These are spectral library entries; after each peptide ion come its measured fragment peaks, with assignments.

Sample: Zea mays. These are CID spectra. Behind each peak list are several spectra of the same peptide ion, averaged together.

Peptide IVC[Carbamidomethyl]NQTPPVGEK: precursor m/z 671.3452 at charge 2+
248.07 5
333.17 14 y3
373.18 9 b3
403.13 8 int(C[Carbamidomethyl]NQ)
468.25 5
469.25 5
487.16 6
487.22 9 b4
504.18 9 int(C[Carbamidomethyl]NQT)
529.29 11 y5
556.25 7 y10-H2O++
556.75 11 y10-NH3++
565.26 39 y10++
570.19 6
598.25 4 b5-NH3
603.24 6
606.28 4 y11-NH3++
608.33 4 y6-H2O
614.79 8 y11++
615.29 13 b5
626.34 100 y6
627.24 9
654.31 13
662.33 4 precursor-H2O++
662.82 10 precursor-NH3++
698.32 7 b6-H2O
699.31 8 b6-NH3
716.33 22 b6
727.39 45 y7
814.34 8
815.34 11
816.34 13
838.42 7 y8-NH3
854.35 12
855.44 19 y8
928.38 7
929.39 11
930.39 17
953.42 5
953.46 5
969.49 30 y9
1009.50 4 b9
1092.45 9
1093.45 20
1112.50 6 y10-NH3
1129.51 35 y10
1228.58 6 y11
Estimated confidence: 0.99

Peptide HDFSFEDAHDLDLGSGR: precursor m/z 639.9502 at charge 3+
253.09 29 b2
376.19 20 y4
400.15 14 b3
485.23 38 y9++
487.19 10 b4
489.27 49 y5
520.75 45 y10++
529.71 15
534.95 37
535.28 40
543.71 22 b9++
578.27 18 y11++
601.22 58 b10++
604.30 51 y6
633.94 25 precursor-H2O+++
634.26 34 precursor-H2O+++ M+1
675.39 16
715.27 29 b12++
717.38 68 y7
759.83 26 y14++
802.41 31
832.40 100 y8
833.37 68 y15++
866.42 31
878.32 53 b7
890.88 60 y16++
950.36 30
969.46 22 y9
Estimated confidence: 0.99

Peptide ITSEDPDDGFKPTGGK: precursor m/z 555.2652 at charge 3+
261.15 7 y3
300.11 6
332.10 13 int(SED)
362.20 8 y4
433.15 15 int(TSED)
441.24 7 y5-H2O
443.13 8 int(DPDD)
453.73 8 y9++
459.25 57 y5
504.20 8
511.24 6 y10++
532.19 8 int(PDDGF)
550.76 9 y11-H2O++
559.77 100 y11++
587.34 21 y6
608.28 6 y12-H2O++
617.28 42 y12++
647.22 5
659.20 5
661.29 7
672.80 10 y13-H2O++
681.80 18 y13++
716.31 6 y14-H2O++
716.81 6 y14-H2O++ M+1
725.32 58 y14++
734.41 10 y7
757.83 7
758.33 8
766.83 9 y15-H2O++
775.32 6
775.84 44 y15++
791.43 32 y8
863.29 6
906.45 21 y9
1021.48 21 y10
1118.53 40 y11
1233.56 11 y12
Estimated confidence: 0.99

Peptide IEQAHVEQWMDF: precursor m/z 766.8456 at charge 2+
235.10 4
243.13 4 b2
247.07 9 int(MD)
281.11 24 y2
290.13 6 int(WM-CO)
318.12 7 int(WM)
371.19 5 b3
412.15 16 y3
416.12 10
433.15 13 int(WMD)
466.27 4
468.23 7 b8++
468.73 8 b8++ M+1
504.72 5
539.26 4
544.18 3
547.27 31
551.28 13 a5
552.75 4 b9-NH3++
553.25 5 b9-NH3++ M+1
561.21 10 int(QWMD)
561.26 24 b9++
561.76 24 b9++ M+1
579.28 17 b5
580.27 10 b5 M+1
581.20 4
598.22 15 y4
612.79 6
622.33 6
626.78 8 b10++
649.28 4
666.78 3
675.30 4 b11-H2O++
675.79 7 b11-NH3++
678.35 29 b6
684.30 23 b11++
693.32 5
694.29 4
726.29 7 y5
758.33 3 precursor-NH3++
758.83 7
800.37 4
807.39 49 b7
822.36 8
824.41 8
879.40 7
882.38 3
891.41 4
907.45 9 a8
908.44 4 a8 M+1
935.45 100 b8
992.46 7
995.48 4
1009.44 6
1078.54 4
1093.53 7 a9
1094.53 7 a9 M+1
1104.49 6 b9-NH3
1121.52 56 b9
1125.50 8
1126.47 4
1252.56 20 b10
1254.50 4
1367.58 7 b11
Estimated confidence: 0.99

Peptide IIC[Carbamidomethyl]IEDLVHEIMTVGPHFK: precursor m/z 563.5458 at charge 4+
246.12 41
387.20 11 b3
403.16 13 int(C[Carbamidomethyl]IE)
412.21 15
431.23 18 y3
488.24 17
501.16 14
528.29 17 y4
585.31 60 y5
595.28 23
605.28 17
612.31 5
631.25 15
648.83 49
662.80 22
669.98 15
675.99 16
684.37 26 y6
693.28 12
712.32 10
723.32 16
729.85 19
746.35 14
755.40 17
764.32 12
785.42 51 y7
811.91 20 y14++
837.39 13
858.43 18
863.40 32
867.93 30 y15-NH3++
876.43 100 y15++
877.45 48
916.46 24 y8
917.47 19 y8 M+1
919.48 9
932.98 28 y16++
996.44 12
1010.46 24
1012.97 15 y17++
1029.54 14 y9
1159.59 11
1160.58 14
1297.66 10
Estimated confidence: 0.99